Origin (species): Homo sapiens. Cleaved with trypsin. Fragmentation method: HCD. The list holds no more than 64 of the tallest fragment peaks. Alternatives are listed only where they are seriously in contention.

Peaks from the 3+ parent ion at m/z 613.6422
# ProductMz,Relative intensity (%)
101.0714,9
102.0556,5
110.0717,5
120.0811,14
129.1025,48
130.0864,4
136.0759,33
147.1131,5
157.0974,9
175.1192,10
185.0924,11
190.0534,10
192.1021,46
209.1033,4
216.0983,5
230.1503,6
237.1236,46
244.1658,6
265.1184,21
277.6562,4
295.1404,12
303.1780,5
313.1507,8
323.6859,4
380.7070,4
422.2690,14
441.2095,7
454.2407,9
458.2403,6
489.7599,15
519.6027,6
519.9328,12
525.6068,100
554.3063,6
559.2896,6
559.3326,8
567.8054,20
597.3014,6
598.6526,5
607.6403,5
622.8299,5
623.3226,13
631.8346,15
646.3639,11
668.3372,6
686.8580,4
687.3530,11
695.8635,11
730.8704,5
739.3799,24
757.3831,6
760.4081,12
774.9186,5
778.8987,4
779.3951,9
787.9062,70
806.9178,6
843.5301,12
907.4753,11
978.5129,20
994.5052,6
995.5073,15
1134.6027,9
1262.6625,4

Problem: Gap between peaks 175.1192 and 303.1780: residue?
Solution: Taking the difference yields 128.0588, in agreement with glutamine (Q), residue mass 128.0586.

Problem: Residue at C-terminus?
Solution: R = arginine.

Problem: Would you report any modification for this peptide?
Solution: No, none.

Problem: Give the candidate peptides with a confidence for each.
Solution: YTPSQQGVAFNSGAKQR
Probability correct: 99%
Not ruled out: none found

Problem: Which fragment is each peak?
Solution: y1 (175.1192), y2 (303.1780), y5 (559.3326), y6 (646.3639), y6++ (323.6859), y7 (760.4081), y7++ (380.7070), y8 (907.4753), y8++ (454.2407), y9 (978.5129), y9++ (489.7599), y11 (1134.6027), y11++ (567.8054), y12 (1262.6625), y12++ (631.8346), y13++ (695.8635), y14++ (739.3799), y15++ (787.9062), y15+++ (525.6068), b2 (265.1184), y11-NH3++ (559.2896), y12-H2O++ (622.8299), y12-NH3++ (623.3226), y13-H2O++ (686.8580), y13-NH3++ (687.3530), y14-NH3++ (730.8704), y15-H2O++ (778.8987), y15-NH3++ (779.3951), a2 (237.1236), precursor-H2O+++ (607.6403), int(GV-CO) (129.1025), int(GV) (157.0974), int(PS) (185.0924), int(SQ) (216.0983), int(PSQ-H2O) (295.1404), int(PSQ) (313.1507), int(PSQQ) (441.2095), int(PSQQGV) (597.3014), immonium Q (101.0714), immonium F (120.0811), immonium Y (136.0759)